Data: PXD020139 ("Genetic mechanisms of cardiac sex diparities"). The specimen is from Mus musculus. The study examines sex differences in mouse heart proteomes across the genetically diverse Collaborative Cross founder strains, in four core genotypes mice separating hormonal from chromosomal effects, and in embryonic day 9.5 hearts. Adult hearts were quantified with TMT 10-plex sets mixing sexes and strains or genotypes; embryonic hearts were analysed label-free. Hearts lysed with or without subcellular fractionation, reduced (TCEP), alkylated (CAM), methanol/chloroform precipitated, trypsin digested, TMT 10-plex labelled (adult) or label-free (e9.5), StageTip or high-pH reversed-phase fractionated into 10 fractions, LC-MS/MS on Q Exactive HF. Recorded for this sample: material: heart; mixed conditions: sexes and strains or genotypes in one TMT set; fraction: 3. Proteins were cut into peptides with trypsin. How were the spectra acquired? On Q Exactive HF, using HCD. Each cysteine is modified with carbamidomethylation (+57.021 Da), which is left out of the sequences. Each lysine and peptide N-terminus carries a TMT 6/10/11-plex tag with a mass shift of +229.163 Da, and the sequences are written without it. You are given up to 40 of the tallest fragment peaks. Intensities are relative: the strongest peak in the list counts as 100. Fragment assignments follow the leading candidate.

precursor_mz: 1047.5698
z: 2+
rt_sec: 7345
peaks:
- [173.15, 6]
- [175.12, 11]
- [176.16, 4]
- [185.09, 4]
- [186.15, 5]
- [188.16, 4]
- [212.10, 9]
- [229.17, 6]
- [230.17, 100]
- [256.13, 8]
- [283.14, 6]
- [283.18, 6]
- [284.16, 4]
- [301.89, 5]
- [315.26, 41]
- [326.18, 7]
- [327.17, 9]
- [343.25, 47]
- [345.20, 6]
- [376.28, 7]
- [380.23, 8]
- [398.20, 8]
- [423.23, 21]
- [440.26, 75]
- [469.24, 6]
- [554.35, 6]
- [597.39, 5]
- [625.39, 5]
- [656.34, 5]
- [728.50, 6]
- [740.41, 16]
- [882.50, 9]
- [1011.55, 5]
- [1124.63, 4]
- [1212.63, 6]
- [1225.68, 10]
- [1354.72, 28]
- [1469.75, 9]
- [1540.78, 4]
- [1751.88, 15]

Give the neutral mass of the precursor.
The calculation (m/z − 1.00728) × 2 returns 2093.125 Da.

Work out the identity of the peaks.
y1 = 175.12, y4 = 440.26, y6 = 656.34, y8 = 882.50, y9 = 1011.55, y10 = 1124.63, y11 = 1225.68, y12 = 1354.72, y13 = 1469.75, y14 = 1540.78, y16 = 1751.88, b1 = 343.25, b3 = 554.35, b4 = 625.39, b5 = 740.41, b9 = 1212.63, y3-17 = 326.18, y4-17 = 423.23, a1 = 315.26, a4 = 597.39, PN internal = 212.10, PNA internal = 283.14, intact tag = 230.17

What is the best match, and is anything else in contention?
LPNAN[Deamidated]ETLELLSEPPAR 99%

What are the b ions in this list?
b1, b3, b4, b5 and b9.

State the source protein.
Titin (Ttn, A2ASS6), residues 3480 to 3496.

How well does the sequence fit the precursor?
The calculated m/z is 1047.5676, so the error is +2.1 ppm.

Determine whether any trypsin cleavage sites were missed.
Missed sites: 0.